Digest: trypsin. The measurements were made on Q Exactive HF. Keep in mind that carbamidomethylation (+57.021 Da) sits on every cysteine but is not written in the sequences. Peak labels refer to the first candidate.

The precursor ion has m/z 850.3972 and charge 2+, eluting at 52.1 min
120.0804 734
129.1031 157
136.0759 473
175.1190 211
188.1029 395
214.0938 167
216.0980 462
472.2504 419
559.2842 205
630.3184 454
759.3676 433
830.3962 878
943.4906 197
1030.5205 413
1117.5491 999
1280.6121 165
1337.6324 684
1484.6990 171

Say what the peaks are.
175.1190 = y1, 472.2504 = y4, 559.2842 = y5, 630.3184 = y6, 759.3676 = y7, 830.3962 = y8, 943.4906 = y9, 1030.5205 = y10, 1117.5491 = y11, 1280.6121 = y12, 1337.6324 = y13, 1484.6990 = y14, 216.0980 = b2, 188.1029 = a2, 120.0804 = F immonium, 136.0759 = Y immonium

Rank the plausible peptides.
NTFGYSSLAEASPAER (high)

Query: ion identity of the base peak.
m/z 1117.5491 is y11: the last 11 residues (SSLAEASPAER), charge 1+.

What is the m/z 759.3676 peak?
The ion at m/z 759.3676 is y7, corresponding to the last 7 residues (EASPAER), charge 1+.

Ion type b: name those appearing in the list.
b2.